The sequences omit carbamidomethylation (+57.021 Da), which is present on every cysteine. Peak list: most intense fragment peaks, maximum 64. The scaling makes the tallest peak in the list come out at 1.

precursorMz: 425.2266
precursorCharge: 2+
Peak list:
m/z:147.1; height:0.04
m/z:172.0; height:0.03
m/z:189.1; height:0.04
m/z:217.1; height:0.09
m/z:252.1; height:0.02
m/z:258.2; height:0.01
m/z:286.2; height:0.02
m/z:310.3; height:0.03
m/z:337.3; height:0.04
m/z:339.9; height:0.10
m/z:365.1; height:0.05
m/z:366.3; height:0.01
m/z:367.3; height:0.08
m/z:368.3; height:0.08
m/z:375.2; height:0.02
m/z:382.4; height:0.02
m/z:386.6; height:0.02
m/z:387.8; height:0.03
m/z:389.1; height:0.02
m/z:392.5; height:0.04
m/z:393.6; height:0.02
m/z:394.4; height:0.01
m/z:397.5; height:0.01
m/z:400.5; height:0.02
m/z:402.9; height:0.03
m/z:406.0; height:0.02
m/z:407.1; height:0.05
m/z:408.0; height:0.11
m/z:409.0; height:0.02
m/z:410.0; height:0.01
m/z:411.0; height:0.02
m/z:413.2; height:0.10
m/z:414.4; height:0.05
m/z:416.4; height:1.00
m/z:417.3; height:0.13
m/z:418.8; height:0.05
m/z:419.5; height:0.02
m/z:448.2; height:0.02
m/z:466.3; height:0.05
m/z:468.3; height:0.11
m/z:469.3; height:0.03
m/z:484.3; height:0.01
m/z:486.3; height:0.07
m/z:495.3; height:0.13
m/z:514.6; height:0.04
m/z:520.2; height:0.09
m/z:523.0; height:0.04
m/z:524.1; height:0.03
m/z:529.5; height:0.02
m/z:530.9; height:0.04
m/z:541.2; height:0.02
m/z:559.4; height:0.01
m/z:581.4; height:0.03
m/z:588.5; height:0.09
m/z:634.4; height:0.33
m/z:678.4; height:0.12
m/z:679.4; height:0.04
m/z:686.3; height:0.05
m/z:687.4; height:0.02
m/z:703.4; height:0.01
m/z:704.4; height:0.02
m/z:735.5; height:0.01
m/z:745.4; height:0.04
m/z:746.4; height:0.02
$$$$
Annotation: 147.1 y1 | 310.3 y2 | 367.3 y3 | 468.3 y4 | 581.4 y5 | 678.4 y6 | 339.9 y6^2+ | 172.0 b2 | 365.1 b4-NH3 | 466.3 b5-NH3 | 686.3 b7-NH3 | 416.4 prec-H2O^2+ | 366.3 b4-NH3 isotope | 469.3 y4 isotope | 679.4 y6 isotope | 687.4 b7-NH3 isotope
Best hit: NGPITGYK
Match confidence: firm, 99%
Other candidates: none
Modified residues: none | Chemical formula: C38H60N10O12 | Backbone bonds with an ion: 6 of 7 | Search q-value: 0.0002 | Residues the ladder does not order: N1-G2

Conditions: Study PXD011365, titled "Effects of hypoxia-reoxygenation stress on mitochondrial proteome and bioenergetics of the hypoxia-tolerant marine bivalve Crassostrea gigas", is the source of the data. Sample: Magallana gigas. Conditions of this sample: material: gill mitochondria; extract: phosphoprotein-enriched mitochondrial proteins. Proteolysis: trypsin. MS2 resolution: low (0.5 m/z tolerance).